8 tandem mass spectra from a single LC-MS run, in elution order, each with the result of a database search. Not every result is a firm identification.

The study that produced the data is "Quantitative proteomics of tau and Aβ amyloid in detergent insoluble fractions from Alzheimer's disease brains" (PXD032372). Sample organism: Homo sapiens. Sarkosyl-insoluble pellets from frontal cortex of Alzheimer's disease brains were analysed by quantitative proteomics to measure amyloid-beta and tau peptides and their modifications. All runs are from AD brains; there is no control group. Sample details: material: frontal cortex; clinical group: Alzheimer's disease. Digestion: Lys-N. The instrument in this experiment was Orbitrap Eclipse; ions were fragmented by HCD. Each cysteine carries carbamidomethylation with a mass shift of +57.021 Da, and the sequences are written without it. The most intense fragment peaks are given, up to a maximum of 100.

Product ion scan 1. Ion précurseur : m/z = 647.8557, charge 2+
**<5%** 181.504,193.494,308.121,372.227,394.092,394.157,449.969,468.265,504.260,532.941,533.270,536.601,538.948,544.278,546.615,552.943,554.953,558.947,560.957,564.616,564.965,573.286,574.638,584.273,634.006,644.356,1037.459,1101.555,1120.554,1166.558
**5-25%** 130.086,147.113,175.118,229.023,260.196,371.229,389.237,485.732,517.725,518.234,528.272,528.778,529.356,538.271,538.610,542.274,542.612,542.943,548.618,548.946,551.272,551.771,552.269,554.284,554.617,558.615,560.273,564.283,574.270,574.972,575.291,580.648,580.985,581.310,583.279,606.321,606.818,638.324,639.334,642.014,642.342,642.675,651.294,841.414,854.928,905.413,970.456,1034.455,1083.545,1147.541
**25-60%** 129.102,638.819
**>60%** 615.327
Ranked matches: unidentified

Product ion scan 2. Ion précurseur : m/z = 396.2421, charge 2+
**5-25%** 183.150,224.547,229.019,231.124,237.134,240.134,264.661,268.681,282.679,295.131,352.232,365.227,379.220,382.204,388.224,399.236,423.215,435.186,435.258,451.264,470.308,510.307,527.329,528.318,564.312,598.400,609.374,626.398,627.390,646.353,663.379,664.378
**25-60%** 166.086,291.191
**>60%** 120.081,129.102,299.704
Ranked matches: {"KVKGNVF": "80%"}
Peak labels: 120.081 imm F | 166.086 y1 | 399.236 int(VKGN) | 510.307 b5-NH3 | 527.329 b5 | 564.312 y5 | 598.400 a6 | 609.374 b6-NH3 | 626.398 b6 | 646.353 y6-NH3 | 663.379 y6

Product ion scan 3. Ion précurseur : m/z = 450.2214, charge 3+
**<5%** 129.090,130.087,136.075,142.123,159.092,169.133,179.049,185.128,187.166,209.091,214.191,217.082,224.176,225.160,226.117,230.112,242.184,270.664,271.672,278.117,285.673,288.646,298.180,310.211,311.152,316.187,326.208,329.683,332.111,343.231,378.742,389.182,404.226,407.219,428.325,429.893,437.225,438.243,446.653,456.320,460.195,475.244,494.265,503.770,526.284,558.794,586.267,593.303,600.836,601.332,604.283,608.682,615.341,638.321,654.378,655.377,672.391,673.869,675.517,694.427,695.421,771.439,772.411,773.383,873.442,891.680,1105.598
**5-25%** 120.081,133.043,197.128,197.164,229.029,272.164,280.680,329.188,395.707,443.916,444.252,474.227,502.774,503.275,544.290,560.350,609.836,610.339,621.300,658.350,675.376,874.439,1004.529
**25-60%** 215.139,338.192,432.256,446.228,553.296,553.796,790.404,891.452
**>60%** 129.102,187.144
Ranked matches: no peptide assigned

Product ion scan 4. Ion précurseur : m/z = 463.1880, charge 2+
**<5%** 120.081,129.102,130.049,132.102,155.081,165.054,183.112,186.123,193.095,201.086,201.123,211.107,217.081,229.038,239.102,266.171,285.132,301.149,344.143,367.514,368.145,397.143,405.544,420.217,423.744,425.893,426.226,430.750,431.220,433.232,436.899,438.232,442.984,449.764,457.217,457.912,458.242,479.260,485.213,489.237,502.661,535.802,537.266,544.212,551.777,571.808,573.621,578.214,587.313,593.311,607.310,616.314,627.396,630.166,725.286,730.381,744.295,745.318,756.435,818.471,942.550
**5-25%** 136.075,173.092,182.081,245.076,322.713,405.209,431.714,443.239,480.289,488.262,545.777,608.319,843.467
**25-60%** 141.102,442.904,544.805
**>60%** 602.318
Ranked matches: unassigned

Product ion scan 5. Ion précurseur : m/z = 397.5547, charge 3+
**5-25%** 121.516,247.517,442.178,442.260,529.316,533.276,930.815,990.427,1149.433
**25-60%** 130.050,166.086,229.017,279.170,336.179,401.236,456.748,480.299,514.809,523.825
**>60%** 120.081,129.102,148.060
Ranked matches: none found

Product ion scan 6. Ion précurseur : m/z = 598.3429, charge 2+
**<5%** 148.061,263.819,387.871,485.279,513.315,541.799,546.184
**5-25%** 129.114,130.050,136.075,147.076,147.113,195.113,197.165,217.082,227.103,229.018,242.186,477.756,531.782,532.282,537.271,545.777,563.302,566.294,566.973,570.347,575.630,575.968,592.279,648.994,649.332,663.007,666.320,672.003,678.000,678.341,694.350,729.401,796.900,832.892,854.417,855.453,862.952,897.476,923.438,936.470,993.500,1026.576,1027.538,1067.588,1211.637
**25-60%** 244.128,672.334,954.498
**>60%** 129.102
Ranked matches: {"KLGPTEGRPQL": "90%"}
Peak labels: 129.114 imm R | 242.186 b2 | 477.756 y9++ | 513.315 y4 | 897.476 y8 | 954.498 y9 | 1067.588 y10

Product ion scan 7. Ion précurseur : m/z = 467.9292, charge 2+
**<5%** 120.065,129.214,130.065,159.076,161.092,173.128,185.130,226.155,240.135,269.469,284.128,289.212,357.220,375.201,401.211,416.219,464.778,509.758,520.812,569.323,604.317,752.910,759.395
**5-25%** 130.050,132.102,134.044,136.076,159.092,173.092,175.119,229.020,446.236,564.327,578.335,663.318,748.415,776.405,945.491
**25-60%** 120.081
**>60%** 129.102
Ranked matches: none found

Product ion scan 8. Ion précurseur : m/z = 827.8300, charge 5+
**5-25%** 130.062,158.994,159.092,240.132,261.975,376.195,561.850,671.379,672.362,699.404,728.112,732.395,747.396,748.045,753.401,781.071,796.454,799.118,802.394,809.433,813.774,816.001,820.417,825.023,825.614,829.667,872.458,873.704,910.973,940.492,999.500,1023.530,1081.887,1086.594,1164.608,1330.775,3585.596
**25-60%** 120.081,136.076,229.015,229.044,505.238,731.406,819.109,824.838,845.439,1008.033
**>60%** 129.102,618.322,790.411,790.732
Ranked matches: no confident match